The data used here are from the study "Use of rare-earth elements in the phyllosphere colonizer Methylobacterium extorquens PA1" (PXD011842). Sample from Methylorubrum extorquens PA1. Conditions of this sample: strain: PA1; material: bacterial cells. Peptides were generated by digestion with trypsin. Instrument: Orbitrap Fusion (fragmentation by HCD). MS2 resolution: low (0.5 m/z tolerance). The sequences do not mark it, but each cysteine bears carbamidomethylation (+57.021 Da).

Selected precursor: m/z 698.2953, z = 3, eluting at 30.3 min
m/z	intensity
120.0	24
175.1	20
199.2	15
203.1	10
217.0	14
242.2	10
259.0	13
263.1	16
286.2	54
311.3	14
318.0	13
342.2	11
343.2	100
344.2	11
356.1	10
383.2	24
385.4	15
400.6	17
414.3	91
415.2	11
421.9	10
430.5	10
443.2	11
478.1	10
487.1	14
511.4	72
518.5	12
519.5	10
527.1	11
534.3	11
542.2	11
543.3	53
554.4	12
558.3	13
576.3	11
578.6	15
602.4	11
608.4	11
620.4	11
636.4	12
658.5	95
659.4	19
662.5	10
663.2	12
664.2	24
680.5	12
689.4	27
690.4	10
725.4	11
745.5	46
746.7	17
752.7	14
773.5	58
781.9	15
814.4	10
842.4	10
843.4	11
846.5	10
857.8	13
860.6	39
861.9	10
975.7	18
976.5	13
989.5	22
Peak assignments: 120.0 -> Imm-F, 175.1 -> y1, 286.2 -> b2, 343.2 -> y3, 383.2 -> b3, 414.3 -> y4, 415.2 -> y4 isotope, 511.4 -> b4, 543.3 -> y5, 658.5 -> y6 or b5, 745.5 -> y7, 773.5 -> b6, 842.4 -> b7-18 or y8-18, 843.4 -> y8-17 or b7-17, 860.6 -> y8 or b7, 975.7 -> y9, 976.5 -> y9 isotope, 989.5 -> b8
Suggested sequence: REPQFDSEEDDSDEAPAR - 99%
Mods: none | Molecular formula: C84H125N25O38 | Error: +1.1 ppm | Intensity explained: 56% | Bond coverage: 11 of 17 | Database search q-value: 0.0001 | Protein: DNA translocase FtsK (Mchl_2377, B7KZJ0) | Order not shown by the fragments: R1-E2, F5-D6, S7-E8, S12-D13, P16-A17